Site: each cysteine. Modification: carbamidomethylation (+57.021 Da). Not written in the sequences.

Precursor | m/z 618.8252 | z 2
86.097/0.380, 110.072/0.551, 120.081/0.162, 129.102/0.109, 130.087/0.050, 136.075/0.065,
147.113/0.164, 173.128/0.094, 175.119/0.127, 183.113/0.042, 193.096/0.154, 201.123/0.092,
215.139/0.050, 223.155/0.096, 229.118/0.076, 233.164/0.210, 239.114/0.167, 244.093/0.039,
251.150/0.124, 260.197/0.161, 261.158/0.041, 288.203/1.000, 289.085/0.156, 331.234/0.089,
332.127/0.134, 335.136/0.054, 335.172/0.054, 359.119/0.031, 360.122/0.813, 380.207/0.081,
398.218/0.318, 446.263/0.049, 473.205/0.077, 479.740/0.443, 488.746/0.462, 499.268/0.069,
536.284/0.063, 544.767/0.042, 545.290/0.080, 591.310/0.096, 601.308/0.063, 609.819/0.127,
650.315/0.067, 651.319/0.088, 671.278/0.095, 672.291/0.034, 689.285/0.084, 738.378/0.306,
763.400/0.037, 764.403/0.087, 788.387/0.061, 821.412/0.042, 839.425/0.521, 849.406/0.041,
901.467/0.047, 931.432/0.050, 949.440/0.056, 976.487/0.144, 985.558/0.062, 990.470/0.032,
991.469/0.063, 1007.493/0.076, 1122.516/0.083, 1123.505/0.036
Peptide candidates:
1) FLHTFTSDLR 0.99
Elemental formula: C57H85N15O16; Precursor error: +4.8 ppm; Matched intensity: 63%; Bonds covered: 7 of 9; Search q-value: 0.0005; Protein: Uncharacterized protein (PSYICH_LOCUS665, A0A9P0CKB1)
Annotated peaks: imm(L/I) at 86.10, imm(H) at 110.07, imm(F) at 120.08, y1 at 175.12, DL-CO internal at 201.12, LH-CO internal at 223.16, DL internal at 229.12, a2 at 233.16, HT internal at 239.11, LH internal at 251.15, b2 at 261.16, y2 at 288.20, b3-H2O at 380.21, b3 at 398.22, y8-H2O++ at 479.74, y8++ at 488.75, b4 at 499.27, y9-H2O++ at 536.28, y9++ at 545.29, y5 at 591.31, prec-H2O++ at 609.82, y6 at 738.38, y7-H2O at 821.41, y7 at 839.43, b8-H2O at 931.43, b8 at 949.44, y8 at 976.49

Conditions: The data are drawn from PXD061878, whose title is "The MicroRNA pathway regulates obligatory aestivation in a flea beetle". The biological source of the sample is Psylliodes chrysocephalus. Cleavage enzyme: trypsin. Fragment spectra were generated by HCD and measured on Q Exactive.